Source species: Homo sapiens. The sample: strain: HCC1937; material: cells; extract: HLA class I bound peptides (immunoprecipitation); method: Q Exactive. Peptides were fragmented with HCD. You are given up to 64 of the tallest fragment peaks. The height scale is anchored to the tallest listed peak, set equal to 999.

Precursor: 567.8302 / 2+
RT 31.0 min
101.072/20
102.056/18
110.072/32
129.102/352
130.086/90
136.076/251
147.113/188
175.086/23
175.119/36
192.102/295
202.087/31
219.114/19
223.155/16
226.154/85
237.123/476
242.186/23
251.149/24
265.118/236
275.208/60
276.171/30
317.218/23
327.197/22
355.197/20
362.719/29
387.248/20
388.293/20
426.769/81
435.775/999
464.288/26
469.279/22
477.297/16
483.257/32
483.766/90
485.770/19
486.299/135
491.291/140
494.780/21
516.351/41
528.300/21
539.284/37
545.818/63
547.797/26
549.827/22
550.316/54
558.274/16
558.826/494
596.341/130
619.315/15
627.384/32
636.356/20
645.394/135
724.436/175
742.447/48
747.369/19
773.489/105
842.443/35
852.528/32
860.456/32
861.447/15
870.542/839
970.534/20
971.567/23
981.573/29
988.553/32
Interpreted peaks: 147.113 y1 +K, 275.208 y2 +K, 388.293 y3 +L, 516.351 y4 +Q, 645.394 y5 +E, 773.489 y6 +K, 387.248 y6++, 870.542 y7 +P, 435.775 y7++, 486.299 y8++ +T, 265.118 b2 +YT, 619.315 b5 +PKE, 747.369 b6 +Q, 860.456 b7 +L, 988.553 b8 +K, 494.780 b8++, 129.102 y1-H2O, 130.086 y1-NH3, 627.384 y5-H2O, 852.528 y7-H2O, 426.769 y7-H2O++, 477.297 y8-H2O++, 842.443 b7-H2O, 970.534 b8-H2O, 485.770 b8-H2O++, 237.123 a2, 558.826 parent-H2O++, 226.154 internal PK, 242.186 internal LK, 355.197 internal PKE, 483.257 internal PKEQ, 596.341 internal PKEQL, 724.436 internal PKEQLK, 101.072 imm(Q), 102.056 imm(E), 136.076 imm(Y)
Candidates:
1. YTPKEQLKK	99%
Mods: none; Theoretical neutral mass: 1133.6445 Da; Precursor mass error: +1.2 ppm; Matched intensity: 81%; Cleavages seen: 8 of 8; From protein: Bifunctional methylenetetrahydrofolate dehydrogenase/cyclohydrolase, mitochondrial (MTHFD2, P13995); Position in protein: 234-242; Taxon: Homo sapiens; Measured neutral mass: 1133.646 Da